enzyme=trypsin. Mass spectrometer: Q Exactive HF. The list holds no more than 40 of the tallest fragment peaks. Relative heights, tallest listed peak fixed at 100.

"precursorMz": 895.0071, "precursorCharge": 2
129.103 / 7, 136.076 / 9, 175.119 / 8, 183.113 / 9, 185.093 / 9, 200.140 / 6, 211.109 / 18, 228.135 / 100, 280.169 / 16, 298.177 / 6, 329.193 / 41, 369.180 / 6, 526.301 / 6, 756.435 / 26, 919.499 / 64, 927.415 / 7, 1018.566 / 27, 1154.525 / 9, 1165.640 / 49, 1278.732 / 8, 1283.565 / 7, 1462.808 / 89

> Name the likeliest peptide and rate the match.
LNVPSIFVYGGSILPGR
Match probability: 0.99

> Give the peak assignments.
Y immonium	136.076
y1	175.119
internal PS	185.093
a2	200.140
b2-NH3	211.109
b2	228.135
internal PSI	298.177
y3	329.193
y8	756.435
y9	919.499
y10	1018.566
y11	1165.640
y12	1278.732
y14	1462.808

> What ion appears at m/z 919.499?
The peak at m/z 919.499 belongs to y9, i.e. the last 9 residues (YGGSILPGR), charge 1+.

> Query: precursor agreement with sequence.
That is an error of +3.5 ppm, since the calculated m/z is 895.0040.